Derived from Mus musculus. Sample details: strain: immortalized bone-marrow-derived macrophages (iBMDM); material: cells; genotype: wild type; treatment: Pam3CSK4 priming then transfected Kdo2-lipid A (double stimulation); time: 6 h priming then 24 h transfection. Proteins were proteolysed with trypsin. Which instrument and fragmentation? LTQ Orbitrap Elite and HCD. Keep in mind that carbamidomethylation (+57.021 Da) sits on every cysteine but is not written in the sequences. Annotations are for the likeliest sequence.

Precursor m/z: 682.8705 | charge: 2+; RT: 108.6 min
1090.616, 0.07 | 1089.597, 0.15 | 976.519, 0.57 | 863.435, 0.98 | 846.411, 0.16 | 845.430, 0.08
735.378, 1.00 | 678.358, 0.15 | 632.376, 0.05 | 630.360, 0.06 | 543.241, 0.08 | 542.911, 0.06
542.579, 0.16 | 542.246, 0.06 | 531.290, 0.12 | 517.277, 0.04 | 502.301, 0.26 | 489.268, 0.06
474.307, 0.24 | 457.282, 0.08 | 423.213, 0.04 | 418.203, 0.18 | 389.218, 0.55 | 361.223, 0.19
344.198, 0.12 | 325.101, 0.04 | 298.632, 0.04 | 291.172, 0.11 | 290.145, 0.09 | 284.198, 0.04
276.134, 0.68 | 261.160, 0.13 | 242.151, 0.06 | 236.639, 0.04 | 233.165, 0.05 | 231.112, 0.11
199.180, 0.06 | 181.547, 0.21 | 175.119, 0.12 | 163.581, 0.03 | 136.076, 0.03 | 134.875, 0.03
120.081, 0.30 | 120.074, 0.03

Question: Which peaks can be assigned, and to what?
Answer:
imm F 120.08
y1 175.12
FL-CO internal 233.17
LQ internal 242.15
FL internal 261.16
b3 276.13
y2 290.15
a4 361.22
b4 389.22
y3 418.20
y7-H2O++ 423.21
a5 474.31
b5 502.30
y4 531.29
b6 630.36
y5 678.36
y6 735.38
y7-H2O 845.43
y7-NH3 846.41
y7 863.44
y8 976.52
y9 1089.60

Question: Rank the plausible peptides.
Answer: GAFLLQGFIQDR (confidence 0.99)

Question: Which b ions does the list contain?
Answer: b3, b4, b5 and b6.

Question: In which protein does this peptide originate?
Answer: Apoptosis regulator BAX (Bax, Q07813), residues 23 to 34 (other genes whose proteins hold it: 1).

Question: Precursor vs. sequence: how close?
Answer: +1.2 ppm, based on a calculated m/z of 682.8697.

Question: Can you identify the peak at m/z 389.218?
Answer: You are looking at b4 at m/z 389.218, which corresponds to the first 4 residues (GAFL), charge 1+.